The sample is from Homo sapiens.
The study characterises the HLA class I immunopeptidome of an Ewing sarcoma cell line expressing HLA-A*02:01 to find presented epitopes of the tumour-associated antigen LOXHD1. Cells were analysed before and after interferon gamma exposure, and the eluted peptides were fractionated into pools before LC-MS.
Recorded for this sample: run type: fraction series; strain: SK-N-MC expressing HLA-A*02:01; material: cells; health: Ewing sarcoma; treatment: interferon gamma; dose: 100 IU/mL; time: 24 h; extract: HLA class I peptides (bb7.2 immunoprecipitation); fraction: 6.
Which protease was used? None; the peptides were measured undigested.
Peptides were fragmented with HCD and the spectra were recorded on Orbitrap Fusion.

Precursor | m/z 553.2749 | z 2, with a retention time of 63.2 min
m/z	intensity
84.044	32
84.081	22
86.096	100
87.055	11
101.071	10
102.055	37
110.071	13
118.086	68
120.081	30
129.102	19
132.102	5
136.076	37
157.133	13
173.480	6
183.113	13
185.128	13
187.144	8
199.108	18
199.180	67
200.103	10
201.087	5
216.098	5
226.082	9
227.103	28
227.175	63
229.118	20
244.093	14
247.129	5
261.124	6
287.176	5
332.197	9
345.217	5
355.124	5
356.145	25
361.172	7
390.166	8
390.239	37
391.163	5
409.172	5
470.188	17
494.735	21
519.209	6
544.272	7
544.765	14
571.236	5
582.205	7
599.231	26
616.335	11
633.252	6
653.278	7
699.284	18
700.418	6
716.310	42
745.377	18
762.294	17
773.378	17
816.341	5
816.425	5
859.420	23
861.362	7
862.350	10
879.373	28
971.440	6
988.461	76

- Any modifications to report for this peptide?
  No, none.

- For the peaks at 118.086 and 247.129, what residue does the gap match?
  Spacing 129.043 -> glutamate (E), residue mass 129.043.

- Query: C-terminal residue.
  Valine, symbol V.

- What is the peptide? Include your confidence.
  IIYPEENEV [0.99]

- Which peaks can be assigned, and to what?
  84.044: immonium E-H2O
86.096: immonium L/I
87.055: immonium N
102.055: immonium E
118.086: y1
136.076: immonium Y
199.108: int. PE-CO
199.180: a2
216.098: int. EN-CO
226.082: int. EN-H2O
227.103: int. PE
227.175: b2
229.118: y2-H2O
244.093: int. EN
247.129: y2
261.124: int. YP
356.145: int. PEE
361.172: y3
390.166: int. YPE
390.239: b3
470.188: int. PEEN
519.209: int. YPEE
544.272: p-H2O++
544.765: p-NH3++
599.231: int. PEENE
616.335: b5
699.284: y6-NH3
716.310: y6
745.377: b6
859.420: b7
861.362: y7-H2O
862.350: y7-NH3
879.373: y7
971.440: b8-NH3
988.461: b8

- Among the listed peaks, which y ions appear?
  y1, y2, y3, y6 and y7.

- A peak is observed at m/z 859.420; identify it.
  Ion b7 is the peak at m/z 859.420: the first 7 residues (IIYPEEN), charge 1+.

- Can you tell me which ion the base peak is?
  m/z 86.096 is identified as immonium L/I, representing the immonium ion of leucine or isoleucine.